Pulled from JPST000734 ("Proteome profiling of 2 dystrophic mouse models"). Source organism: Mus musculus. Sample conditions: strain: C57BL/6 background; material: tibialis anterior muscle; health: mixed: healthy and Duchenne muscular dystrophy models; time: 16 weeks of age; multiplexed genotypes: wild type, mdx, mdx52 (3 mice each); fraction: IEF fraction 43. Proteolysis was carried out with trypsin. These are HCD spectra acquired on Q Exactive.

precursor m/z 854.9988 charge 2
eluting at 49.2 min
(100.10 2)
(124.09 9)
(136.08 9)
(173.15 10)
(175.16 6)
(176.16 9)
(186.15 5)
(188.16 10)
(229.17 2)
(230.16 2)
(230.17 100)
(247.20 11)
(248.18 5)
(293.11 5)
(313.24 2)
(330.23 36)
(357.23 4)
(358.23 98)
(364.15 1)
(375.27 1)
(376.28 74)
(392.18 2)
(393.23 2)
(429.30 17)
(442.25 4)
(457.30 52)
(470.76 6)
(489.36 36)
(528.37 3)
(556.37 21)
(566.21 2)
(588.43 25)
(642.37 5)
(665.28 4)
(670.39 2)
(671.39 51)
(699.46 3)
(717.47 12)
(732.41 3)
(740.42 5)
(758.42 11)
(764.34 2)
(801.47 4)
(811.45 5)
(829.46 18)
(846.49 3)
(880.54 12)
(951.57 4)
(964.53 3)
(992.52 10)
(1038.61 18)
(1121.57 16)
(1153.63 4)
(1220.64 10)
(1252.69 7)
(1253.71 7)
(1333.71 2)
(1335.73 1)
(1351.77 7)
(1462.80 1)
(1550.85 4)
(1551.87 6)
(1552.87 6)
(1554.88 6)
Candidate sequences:
* (tmt)-QVVDSAYEVIK(tmt), probability 0.99
PTMs: a TMT 6/10/11-plex tag on the N-terminus and a TMT 6/10/11-plex tag on K11
Calculated mass: 1707.9813 Da
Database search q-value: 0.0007
Protein match: L-lactate dehydrogenase A chain (Ldha, P06151)
Residues: 233-243
Precursor neutral mass: 1707.983 Da
Fragment ions:
(100.10 2) <?>
(124.09 9) <?>
(136.08 9) <Imm-Y>
(173.15 10) <?>
(175.16 6) <?>
(176.16 9) <?>
(186.15 5) <?>
(188.16 10) <?>
(229.17 2) <?>
(230.16 2) <?>
(230.17 100) <whole tag>
(247.20 11) <?>
(248.18 5) <?>
(293.11 5) <int(YE)>
(313.24 2) <?>
(330.23 36) <a1>
(357.23 4) <?>
(358.23 98) <b1>
(364.15 1) <int(AYE)>
(375.27 1) <?>
(376.28 74) <y1>
(392.18 2) <int(YEV)>
(393.23 2) <?>
(429.30 17) <a2>
(442.25 4) <?>
(457.30 52) <b2>
(470.76 6) <?>
(489.36 36) <y2>
(528.37 3) <a3>
(556.37 21) <b3>
(566.21 2) <?>
(588.43 25) <y3>
(642.37 5) <?>
(665.28 4) <?>
(670.39 2) <?>
(671.39 51) <b4>
(699.46 3) <y4-H2O>
(717.47 12) <y4>
(732.41 3) <?>
(740.42 5) <b5-H2O>
(758.42 11) <b5>
(764.34 2) <?>
(801.47 4) <a6>
(811.45 5) <b6-H2O>
(829.46 18) <b6>
(846.49 3) <prec-NH3++>
(880.54 12) <y5>
(951.57 4) <y6>
(964.53 3) <a7>
(992.52 10) <b7>
(1038.61 18) <y7>
(1121.57 16) <b8>
(1153.63 4) <y8>
(1220.64 10) <b9>
(1252.69 7) <y9>
(1253.71 7) <y9 13C>
(1333.71 2) <b10>
(1335.73 1) <?>
(1351.77 7) <y10>
(1462.80 1) <?>
(1550.85 4) <?>
(1551.87 6) <?>
(1552.87 6) <?>
(1554.88 6) <?>